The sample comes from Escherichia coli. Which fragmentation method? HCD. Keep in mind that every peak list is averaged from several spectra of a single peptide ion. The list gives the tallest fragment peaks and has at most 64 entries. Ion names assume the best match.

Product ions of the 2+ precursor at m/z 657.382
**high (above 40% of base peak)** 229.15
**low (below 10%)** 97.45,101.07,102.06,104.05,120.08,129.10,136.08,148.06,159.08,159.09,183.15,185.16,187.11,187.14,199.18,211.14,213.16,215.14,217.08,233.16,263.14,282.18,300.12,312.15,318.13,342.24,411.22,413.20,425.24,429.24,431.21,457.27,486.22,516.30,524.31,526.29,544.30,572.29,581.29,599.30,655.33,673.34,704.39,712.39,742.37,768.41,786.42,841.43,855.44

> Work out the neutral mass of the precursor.
The calculation (m/z − 1.00728) × 2 returns 1312.749 Da.

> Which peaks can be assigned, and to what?
229.15 y2 +PL, 342.24 y3 +L, 217.08 b2 +TD, 318.13 b3 +T, 431.21 b4 +L, 544.30 b5 +L, 673.34 b6 +E, 786.42 b7 +I, 211.14 y2-H2O, 300.12 b3-H2O, 413.20 b4-H2O, 526.29 b5-H2O, 655.33 b6-H2O, 768.41 b7-H2O, 855.44 b8-H2O, 516.30 a5, 185.16 internal VL-CO, 187.11 internal SV, 187.14 internal TL-CO, 213.16 internal VL, 215.14 internal TL, 429.24 internal EISV, 457.27 internal TLLE, 102.06 Imm-E

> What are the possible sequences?
1. TDTLLEISVLPL - high